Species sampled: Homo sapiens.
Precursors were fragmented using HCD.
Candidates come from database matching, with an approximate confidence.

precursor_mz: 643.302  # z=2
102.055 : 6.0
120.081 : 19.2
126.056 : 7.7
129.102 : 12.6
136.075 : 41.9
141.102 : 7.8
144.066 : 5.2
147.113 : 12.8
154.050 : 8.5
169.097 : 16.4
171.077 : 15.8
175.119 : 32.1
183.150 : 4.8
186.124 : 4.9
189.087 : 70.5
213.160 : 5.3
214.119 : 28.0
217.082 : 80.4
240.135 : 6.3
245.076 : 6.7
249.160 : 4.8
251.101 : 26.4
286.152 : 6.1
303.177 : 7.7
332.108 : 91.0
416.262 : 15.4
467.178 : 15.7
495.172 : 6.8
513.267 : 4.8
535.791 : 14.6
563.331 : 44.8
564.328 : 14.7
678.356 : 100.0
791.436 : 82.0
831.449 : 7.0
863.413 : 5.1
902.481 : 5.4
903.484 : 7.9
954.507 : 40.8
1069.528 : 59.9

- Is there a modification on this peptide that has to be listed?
  No, nothing to report.

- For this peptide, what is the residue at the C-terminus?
  The residue is arginine (R).

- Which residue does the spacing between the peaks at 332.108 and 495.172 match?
  That is a gap of 163.064, so it matches tyrosine (Y) (residue mass 163.063).

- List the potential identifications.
  SEDYIDFLQR
How sure: 0.90

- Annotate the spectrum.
  102.06 [imm. E], 120.08 [imm. F], 136.08 [imm. Y], 175.12 [y1+], 189.09 [a2+], 217.08 [b2+], 245.08 [internal ED], 286.15 [y2-NH3+], 303.18 [y2+], 332.11 [b3+], 416.26 [y3+], 467.18 [a4+], 495.17 [b4+], 563.33 [y4+], 678.36 [y5+], 791.44 [y6+], 954.51 [y7+], 1069.53 [y8+]

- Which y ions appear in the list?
  y1, y2, y3, y4, y5, y6, y7 and y8.